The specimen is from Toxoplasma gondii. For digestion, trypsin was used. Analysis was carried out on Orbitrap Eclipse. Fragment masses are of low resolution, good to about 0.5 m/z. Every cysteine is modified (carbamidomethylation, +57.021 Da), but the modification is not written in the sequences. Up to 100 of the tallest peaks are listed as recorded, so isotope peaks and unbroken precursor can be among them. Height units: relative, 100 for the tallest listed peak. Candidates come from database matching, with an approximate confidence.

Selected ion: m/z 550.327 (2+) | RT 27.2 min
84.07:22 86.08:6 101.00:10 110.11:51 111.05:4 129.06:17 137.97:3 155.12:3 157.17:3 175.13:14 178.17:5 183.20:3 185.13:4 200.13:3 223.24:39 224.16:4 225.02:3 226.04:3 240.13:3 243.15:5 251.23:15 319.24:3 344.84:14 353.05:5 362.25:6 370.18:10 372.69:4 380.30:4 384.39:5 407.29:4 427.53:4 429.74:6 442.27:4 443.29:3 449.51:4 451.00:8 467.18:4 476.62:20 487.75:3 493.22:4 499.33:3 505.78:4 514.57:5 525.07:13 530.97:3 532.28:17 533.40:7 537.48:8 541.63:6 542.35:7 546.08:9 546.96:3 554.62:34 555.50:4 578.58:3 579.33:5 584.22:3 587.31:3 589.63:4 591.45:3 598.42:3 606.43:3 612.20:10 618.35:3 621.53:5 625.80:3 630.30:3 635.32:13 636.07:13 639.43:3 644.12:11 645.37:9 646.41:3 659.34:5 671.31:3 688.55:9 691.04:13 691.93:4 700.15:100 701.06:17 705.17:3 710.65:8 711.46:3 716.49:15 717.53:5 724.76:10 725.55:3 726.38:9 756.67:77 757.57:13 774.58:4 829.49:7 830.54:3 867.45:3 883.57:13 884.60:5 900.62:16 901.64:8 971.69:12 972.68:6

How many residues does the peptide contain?
Number of residues: 10.

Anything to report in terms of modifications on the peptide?
No, none to report.

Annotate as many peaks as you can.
{"175.13": "y(1)", "645.37": "y(5)", "716.49": "y(6)", "829.49": "y(7)", "900.62": "y(8)", "451.00": "y(8)++", "971.69": "y(9)", "200.13": "b(2)", "384.39": "b(4)", "554.62": "b(6)", "157.17": "y(1)-H2O", "883.57": "y(8)-NH3", "183.20": "b(2)-NH3", "537.48": "b(6)-NH3", "101.00": "a(1)", "86.08": "immonium L/I", "555.50": "b(6) iso1", "646.41": "y(5) iso1", "717.53": "y(6) iso1", "830.54": "y(7) iso1", "884.60": "y(8)-NH3 iso1", "901.64": "y(8) iso1", "972.68": "y(9) iso1"}

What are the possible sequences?
KAALAVELER - 99%

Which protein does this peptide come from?
Uncharacterized protein (TGME49_250820, A0A125YIE5), residues 171 to 180.

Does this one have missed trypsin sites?
Missed cleavages: 1; C-terminal to K1.

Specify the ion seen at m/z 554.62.
The peak at m/z 554.62 is the ion b(6), which here means the first 6 residues (KAALAV), charge 1+.

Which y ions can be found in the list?
y1, y5, y6, y7, y8 and y9.